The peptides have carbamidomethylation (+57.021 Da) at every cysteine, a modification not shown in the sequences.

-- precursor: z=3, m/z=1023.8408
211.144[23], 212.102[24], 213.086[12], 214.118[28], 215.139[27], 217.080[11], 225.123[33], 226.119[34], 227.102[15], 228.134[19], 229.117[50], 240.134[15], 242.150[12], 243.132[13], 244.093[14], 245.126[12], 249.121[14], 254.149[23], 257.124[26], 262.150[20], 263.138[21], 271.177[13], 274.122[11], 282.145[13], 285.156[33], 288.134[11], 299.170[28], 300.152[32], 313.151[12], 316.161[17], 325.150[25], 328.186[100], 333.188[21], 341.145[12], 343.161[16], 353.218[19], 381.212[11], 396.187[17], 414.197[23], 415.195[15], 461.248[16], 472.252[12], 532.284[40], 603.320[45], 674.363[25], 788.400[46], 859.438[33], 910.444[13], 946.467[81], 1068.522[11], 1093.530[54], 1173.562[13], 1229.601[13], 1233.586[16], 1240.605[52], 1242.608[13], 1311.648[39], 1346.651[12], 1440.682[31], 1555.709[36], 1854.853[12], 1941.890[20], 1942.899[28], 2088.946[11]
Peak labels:
328.186 b3
946.467 y10
1093.530 y11
1240.605 y12
229.117 int. VE
788.400 y8
603.320 y6
532.284 y5
1311.648 y13
1555.709 y15
285.156 int. VNA
859.438 y9
1440.682 y14
1942.899 y19 13C
299.170 int. NAL
214.118 int. VN
257.124 int. ANA
674.363 y7
325.150 int. EVN-H2O
414.197 int. EVNA
333.188 y3
1941.890 y19
262.150 y2
316.161 y3-NH3
343.161 int. EVN
461.248 y4
415.195 int. GNKD
1229.601 y24 2+
1854.853 y18
245.126 y2-NH3
2088.946 y20
Suggested sequence: VVEVNALANAFSGNKDEAFFSANAAAQASR, probability 0.98
Calculated monoisotopic mass: 3068.4952 Da
Matched intensity: 64%
Backbone bonds with an ion: 19 of 29
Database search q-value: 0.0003
Order taken from the database: V1-E3, V4-A6, L7-A10, G13-K15, S29-R30

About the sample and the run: Digestion enzyme: trypsin. The peptide ions were fragmented by HCD.